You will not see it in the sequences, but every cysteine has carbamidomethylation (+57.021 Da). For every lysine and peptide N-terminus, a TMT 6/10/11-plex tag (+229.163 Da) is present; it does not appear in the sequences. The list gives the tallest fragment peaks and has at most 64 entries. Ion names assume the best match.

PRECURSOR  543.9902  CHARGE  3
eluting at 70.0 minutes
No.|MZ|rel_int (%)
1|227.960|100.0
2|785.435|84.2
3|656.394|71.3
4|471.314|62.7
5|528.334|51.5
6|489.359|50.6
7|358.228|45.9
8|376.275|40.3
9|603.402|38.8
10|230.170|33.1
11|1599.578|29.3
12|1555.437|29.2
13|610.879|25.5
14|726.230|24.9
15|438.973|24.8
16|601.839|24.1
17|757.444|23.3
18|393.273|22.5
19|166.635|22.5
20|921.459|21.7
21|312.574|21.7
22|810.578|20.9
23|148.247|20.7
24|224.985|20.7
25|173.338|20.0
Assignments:
| m/z | ion |
|---|---|
| 376.275 | y1 +K |
| 489.359 | y2 +L |
| 603.402 | y3 +N |
| 358.228 | b1 +Q |
| 471.314 | b2 +L |
| 528.334 | b3 +G |
| 656.394 | b4 +Q |
| 785.435 | b5 +E |
| 757.444 | a5 |
| 230.170 | cleaved tag |
Interpretation: QLGQEIENLK [99%]
Molecular formula: C66[13C]8H126N16[15N]2O22 | Matched intensity: 54% | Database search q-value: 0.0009 | Residues whose order the peaks leave open: I6-E7

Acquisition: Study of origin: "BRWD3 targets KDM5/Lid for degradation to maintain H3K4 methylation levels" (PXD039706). Organism(s): Drosophila melanogaster. The sample: material: embryos; time: 18-24 h after egg laying; extract: anti-HA immunoprecipitation; mixed conditions: BRWD3-HA IP and Oregon-R control IP, 3 replicates each. The protein sample was treated with trypsin for digestion. Precursors were fragmented using HCD; instrument: Orbitrap Fusion.